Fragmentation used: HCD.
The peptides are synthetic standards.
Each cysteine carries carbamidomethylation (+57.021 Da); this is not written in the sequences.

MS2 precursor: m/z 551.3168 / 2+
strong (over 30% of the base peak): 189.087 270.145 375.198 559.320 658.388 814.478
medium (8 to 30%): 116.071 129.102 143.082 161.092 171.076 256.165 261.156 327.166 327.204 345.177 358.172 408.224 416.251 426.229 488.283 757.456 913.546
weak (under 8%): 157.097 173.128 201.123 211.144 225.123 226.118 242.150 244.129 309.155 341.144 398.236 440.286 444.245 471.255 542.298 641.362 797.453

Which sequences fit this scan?
STVGVVALNNK [99%]

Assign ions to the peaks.
y8 (814.478), y6 (658.388), y5 (559.320), b3-18 (270.145), b2 (189.087), y3 (375.198), y4 (488.283), y9 (913.546), b4 (345.177), a2 (161.092), y7 (757.456), b2-18 (171.076), int(VGV) (256.165), b4-18 (327.166), y2 (261.156), int(GVVA) (327.204), y3-17 (358.172), a5 (416.251), y1-18 (129.102), b5 (444.245), y8-17 (797.453), y5-17 (542.298), int(VG) (157.097), y6-17 (641.362), int(TV-28) (173.128), y2-17 (244.129), y4-17 (471.255), int(TV) (201.123)

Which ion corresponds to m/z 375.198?
That peak, m/z 375.198, is y3: the last 3 residues (NNK), charge 1+.